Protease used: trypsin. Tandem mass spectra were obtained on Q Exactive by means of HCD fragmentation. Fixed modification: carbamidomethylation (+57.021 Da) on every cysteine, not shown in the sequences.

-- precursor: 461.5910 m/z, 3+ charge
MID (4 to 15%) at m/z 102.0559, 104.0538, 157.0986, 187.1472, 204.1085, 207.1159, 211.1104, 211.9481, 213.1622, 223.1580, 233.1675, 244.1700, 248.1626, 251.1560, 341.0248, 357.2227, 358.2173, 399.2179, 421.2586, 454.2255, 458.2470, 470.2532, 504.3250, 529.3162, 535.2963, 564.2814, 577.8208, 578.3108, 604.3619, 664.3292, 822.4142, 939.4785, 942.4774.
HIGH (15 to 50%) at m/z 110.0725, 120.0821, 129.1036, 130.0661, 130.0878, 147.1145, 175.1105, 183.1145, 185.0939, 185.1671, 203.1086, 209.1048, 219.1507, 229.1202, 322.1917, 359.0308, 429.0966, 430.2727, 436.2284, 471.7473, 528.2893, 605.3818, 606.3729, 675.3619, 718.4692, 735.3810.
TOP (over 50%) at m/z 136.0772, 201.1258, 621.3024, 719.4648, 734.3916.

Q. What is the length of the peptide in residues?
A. 14 residues.

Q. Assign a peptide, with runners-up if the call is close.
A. EVVLAHLGGGSTSR
P(correct): 99%

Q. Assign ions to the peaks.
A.
- y6, 564.28
- y7, 621.30
- y8, 734.39
- y9²⁺, 436.23
- y10, 942.48
- y10²⁺, 471.75
- y11²⁺, 528.29
- y12²⁺, 577.82
- b2, 229.12
- b2-H2O, 211.11
- a1, 102.06
- a2, 201.13
- internal-LAH, 322.19
- internal-VLAH, 421.26
- immonium H, 110.07

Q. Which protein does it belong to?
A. Dolichyl-diphosphooligosaccharide--protein glycosyltransferase subunit 1 (RPN1, P04843), residues 52 to 65.